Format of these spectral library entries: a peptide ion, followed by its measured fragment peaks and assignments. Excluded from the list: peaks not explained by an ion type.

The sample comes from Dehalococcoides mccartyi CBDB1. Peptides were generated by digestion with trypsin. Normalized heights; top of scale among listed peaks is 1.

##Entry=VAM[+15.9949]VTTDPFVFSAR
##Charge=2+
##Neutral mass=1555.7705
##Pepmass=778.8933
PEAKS
143.118	0.03 a2
171.113	0.07 b2
219.080	0.07 int(AM[+15.9949])
219.116	0.15 int(M[+15.9949]V-CO)
247.112	0.09 int(M[+15.9949]V)
318.149	0.56 b3
333.188	0.10 y3
348.160	0.07 int(M[+15.9949]VT)
389.223	0.14 a4
417.218	0.15 b4
480.257	0.24 y4
518.265	0.08 b5
746.897	0.09 p-CH4SO++
747.398	0.12 p-CH4SO++ isotope
823.448	1.00 y7
938.475	0.28 y8
1039.523	0.41 y9
1140.572	0.82 y10
1239.638	0.49 y11
//
P(correct): 99%

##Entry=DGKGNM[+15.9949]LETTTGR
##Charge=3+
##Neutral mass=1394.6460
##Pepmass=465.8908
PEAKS
175.119	0.04 y1
232.140	0.05 y2
259.139	0.05 y5-H2O++
301.615	0.05 b6-NH3++
310.129	0.37 b6++
333.191	0.15 y3
434.236	0.34 y4
444.558	0.04 p-CH4SO+++
455.187	0.04 b5-NH3
459.889	0.06 p-H2O+++
472.216	0.25 b5
535.284	1.00 y5
555.254	0.16 b6-CH4SO
619.250	0.54 b6
646.317	0.32 y6-H2O
664.327	0.54 y6
732.333	0.08 b7
759.403	0.04 y7-H2O
777.412	0.09 y7
861.379	0.06 b8
//
P(correct): 99%